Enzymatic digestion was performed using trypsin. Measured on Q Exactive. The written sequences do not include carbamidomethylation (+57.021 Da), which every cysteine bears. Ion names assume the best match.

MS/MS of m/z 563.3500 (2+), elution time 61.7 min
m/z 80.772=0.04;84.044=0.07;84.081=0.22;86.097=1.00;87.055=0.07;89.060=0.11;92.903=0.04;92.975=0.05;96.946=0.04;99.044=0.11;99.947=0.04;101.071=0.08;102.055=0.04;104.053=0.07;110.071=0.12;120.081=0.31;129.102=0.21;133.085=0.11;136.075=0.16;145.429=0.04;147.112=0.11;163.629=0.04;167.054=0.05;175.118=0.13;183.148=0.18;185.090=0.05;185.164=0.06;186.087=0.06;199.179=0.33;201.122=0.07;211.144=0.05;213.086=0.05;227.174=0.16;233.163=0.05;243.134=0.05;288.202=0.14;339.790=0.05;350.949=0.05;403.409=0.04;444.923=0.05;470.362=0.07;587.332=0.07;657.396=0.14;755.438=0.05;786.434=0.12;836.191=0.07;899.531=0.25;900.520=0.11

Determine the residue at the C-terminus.
Arginine, written R.

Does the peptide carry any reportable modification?
No.

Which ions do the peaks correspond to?
mz,ion
84.044,imm(E-H2O)
86.097,imm(L/I)
87.055,imm(N)
102.055,imm(E)
175.118,y1
186.087,int(NA)
199.179,a2
227.174,b2
243.134,int(LE)
288.202,y2
657.396,y6
786.434,y7
899.531,y8

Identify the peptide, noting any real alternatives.
ILLENAALIR, 0.99